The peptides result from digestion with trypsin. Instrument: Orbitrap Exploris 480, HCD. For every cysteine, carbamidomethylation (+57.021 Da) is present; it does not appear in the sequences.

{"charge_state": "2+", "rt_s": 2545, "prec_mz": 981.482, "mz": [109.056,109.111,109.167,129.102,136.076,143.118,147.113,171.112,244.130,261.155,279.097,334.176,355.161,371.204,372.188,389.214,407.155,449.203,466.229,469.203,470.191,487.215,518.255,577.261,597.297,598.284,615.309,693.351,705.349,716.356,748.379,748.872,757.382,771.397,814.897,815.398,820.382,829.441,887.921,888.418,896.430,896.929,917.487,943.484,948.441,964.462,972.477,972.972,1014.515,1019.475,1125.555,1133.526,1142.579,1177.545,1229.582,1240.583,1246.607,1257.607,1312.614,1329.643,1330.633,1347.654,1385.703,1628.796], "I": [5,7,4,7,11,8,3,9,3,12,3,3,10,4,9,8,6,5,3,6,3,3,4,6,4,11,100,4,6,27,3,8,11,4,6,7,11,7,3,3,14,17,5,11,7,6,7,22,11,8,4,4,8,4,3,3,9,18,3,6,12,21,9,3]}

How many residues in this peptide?
A total of 17 residues.

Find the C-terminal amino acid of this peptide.
Lysine (K).

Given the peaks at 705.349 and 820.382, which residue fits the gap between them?
For a gap of 115.033, the match is aspartate (D), with residue mass 115.027.

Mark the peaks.
129.102 -> y1-H2O | 136.076 -> immonium Y | 143.118 -> a2 | 147.113 -> y1 | 171.112 -> b2 | 244.130 -> y2-NH3 | 261.155 -> y2 | 279.097 -> int(YD) | 334.176 -> b3 | 355.161 -> int(PEQ) | 371.204 -> y3-H2O | 372.188 -> y3-NH3 | 389.214 -> y3 | 407.155 -> int(YDQ) | 449.203 -> b4 | 469.203 -> int(PEQN) | 487.215 -> int(DQKD) | 518.255 -> y4 | 577.261 -> b5 | 597.297 -> y5-H2O | 598.284 -> y5-NH3 | 615.309 -> y5 | 693.351 -> y12^2 | 705.349 -> b6 | 716.356 -> y6 | 748.379 -> y13-H2O^2 | 748.872 -> y13-NH3^2 | 757.382 -> y13^2 | 814.897 -> y14^2 | 815.398 -> y14^2 13C | 820.382 -> b7 | 829.441 -> y7 | 887.921 -> y15-NH3^2 | 888.418 -> y15-NH3^2 13C | 896.430 -> y15^2 | 896.929 -> y15^2 13C | 943.484 -> y8 | 948.441 -> b8 | 972.477 -> parent-H2O^2 | 972.972 -> parent-NH3^2 | 1014.515 -> y9 | 1019.475 -> b9 | 1125.555 -> y10-NH3 | 1133.526 -> b10 | 1142.579 -> y10 | 1229.582 -> b11-NH3 | 1240.583 -> y11-NH3 | 1246.607 -> b11 | 1257.607 -> y11 | 1329.643 -> b12-H2O | 1330.633 -> b12-NH3 | 1347.654 -> b12 | 1385.703 -> y12 | 1628.796 -> y14

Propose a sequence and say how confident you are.
- AVYDQKDQANLTPEQNK - confident, 99%

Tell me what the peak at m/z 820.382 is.
The ion b7 gives the peak at m/z 820.382; it corresponds to the first 7 residues (AVYDQKD), charge 1+.

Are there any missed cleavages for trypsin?
Uncut after K6; total 1.

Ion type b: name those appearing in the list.
b2, b3, b4, b5, b6, b7, b8, b9, b10, b11 and b12.

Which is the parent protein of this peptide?
Putative peptidyl-dipeptidase dcp (HMPREF2531_00273, A0A139LV40, Bacteroides intestinalis), residues 134 to 150 (shared; other genes: 5).